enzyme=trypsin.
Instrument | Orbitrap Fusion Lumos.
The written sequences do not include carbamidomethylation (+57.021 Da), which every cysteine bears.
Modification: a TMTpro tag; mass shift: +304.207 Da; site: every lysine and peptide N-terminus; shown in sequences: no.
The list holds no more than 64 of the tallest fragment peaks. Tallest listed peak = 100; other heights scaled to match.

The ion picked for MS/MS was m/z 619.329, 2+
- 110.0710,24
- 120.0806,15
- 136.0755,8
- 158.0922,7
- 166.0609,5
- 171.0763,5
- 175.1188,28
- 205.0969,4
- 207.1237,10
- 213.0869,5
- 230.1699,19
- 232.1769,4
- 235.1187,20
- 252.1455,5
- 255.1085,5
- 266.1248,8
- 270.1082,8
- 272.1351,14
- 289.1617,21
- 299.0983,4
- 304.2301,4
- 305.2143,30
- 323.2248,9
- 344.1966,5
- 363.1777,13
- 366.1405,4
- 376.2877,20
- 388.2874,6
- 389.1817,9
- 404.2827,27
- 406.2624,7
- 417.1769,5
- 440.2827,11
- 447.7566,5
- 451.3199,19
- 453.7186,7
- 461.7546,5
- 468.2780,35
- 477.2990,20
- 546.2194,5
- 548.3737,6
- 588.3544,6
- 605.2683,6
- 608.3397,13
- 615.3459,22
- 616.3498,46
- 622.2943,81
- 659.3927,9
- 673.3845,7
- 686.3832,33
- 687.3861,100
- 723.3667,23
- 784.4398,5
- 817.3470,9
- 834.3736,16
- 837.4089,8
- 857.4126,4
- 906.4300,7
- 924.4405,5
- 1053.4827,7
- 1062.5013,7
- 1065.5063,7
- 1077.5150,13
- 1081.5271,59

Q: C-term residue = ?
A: Arginine (R)

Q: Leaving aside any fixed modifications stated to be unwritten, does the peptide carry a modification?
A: No, none to report.

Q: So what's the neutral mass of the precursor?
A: With 1.00728 as the proton mass, (m/z − 1.00728) × 2 = 1236.643 Da.

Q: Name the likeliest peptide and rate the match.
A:
#1 VPDGFENR (confidence 98%)

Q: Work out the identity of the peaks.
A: 120.08 is imm F | 158.09 is y1-NH3 | 175.12 is y1 | 270.11 is internal PDG | 272.14 is y2-NH3 | 289.16 is y2 | 305.21 is tag ion | 376.29 is a1 | 404.28 is b1 | 417.18 is internal PDGF | 546.22 is internal PDGFE | 605.27 is y5-NH3 | 622.29 is y5 | 673.38 is b4 | 817.35 is y7-NH3 | 834.37 is y7

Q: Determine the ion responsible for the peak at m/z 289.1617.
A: At m/z 289.1617 the ion is y2, which denotes the last 2 residues (NR), charge 1+.

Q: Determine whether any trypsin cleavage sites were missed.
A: No missed cleavages.

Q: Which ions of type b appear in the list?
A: b1 and b4.